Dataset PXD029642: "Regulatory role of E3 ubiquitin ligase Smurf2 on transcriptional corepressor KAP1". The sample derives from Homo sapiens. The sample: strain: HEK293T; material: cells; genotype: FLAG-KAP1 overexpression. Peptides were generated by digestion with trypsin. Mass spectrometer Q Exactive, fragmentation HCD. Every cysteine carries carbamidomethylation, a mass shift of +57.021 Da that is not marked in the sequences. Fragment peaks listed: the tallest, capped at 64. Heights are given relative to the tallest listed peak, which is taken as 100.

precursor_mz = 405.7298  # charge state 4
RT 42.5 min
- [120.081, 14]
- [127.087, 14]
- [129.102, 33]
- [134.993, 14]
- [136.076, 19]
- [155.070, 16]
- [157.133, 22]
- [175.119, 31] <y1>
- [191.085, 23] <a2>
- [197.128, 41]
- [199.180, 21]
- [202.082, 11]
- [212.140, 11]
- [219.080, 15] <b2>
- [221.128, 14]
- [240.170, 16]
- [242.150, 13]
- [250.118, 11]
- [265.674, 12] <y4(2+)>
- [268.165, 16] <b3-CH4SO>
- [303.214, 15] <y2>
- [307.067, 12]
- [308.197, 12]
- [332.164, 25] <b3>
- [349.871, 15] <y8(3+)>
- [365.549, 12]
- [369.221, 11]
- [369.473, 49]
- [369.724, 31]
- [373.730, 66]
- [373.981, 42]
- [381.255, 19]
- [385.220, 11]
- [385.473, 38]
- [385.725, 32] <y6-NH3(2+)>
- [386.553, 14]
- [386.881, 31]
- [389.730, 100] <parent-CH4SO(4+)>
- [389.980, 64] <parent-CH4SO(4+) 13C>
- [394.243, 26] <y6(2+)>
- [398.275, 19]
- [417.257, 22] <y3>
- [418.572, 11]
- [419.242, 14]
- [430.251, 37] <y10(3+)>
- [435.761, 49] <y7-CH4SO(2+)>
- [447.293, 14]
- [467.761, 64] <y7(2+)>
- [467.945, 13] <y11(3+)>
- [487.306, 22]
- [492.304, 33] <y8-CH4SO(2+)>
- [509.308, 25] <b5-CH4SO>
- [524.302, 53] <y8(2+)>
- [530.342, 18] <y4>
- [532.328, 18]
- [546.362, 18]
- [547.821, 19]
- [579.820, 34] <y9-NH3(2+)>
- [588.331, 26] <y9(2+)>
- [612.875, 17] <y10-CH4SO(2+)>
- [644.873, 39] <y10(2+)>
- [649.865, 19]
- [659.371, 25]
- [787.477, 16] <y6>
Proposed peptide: M(+15.99)AILQIM(+15.99)KELNKR
Assignment confidence: 0.99
Modifications: oxidation on M1 and oxidation on M7; Monoisotopic mass: 1618.8899 Da; Mass error: +0.1 ppm; Share of listed intensity explained: 51%; Bond coverage: 10 of 12; From protein: Transcription intermediary factor 1-beta (TRIM28, Q13263); Location: 297-309; Organism: Homo sapiens